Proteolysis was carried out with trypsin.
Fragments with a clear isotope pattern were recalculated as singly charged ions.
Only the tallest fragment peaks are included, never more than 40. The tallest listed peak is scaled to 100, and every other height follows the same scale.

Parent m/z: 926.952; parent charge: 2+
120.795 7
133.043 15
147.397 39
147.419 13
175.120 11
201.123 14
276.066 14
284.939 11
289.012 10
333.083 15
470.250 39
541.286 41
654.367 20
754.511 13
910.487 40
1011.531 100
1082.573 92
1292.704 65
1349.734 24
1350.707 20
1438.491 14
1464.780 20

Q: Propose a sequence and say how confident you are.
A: EVC(+57.02)DGPLATQQLAGTHR
Estimated confidence: firm, 99%

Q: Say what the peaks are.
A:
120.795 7 ?
133.043 15 Imm-C(cam)
147.397 39 ?
147.419 13 ?
175.120 11 y(1)
201.123 14 a(2)
276.066 14 int(C(+57.02)D)
284.939 11 ?
289.012 10 ?
333.083 15 ?
470.250 39 y(4)
541.286 41 y(5)
654.367 20 y(6)
754.511 13 ?
910.487 40 y(8)
1011.531 100 y(9)
1082.573 92 y(10)
1292.704 65 y(12)
1349.734 24 y(13)
1350.707 20 ?
1438.491 14 ?
1464.780 20 ?